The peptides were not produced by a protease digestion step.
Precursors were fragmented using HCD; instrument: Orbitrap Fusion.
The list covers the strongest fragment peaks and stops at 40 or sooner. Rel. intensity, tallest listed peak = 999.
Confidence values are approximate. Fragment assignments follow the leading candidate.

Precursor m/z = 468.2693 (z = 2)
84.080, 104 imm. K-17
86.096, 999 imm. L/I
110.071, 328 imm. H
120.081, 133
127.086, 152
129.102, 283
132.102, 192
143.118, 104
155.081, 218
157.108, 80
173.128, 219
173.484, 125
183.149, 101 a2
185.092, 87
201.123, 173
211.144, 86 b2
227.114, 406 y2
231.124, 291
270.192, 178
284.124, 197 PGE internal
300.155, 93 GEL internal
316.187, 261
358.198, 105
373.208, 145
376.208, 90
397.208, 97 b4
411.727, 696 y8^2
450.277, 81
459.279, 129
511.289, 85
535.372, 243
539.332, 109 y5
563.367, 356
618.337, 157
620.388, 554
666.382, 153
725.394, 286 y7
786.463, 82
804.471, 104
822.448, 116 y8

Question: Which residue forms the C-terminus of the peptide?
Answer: Alanine (A)

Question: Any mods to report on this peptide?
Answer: No modification to report.

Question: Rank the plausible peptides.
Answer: LPGELAKHA
Conf.: very strong, 98%
Lower-ranked matches: none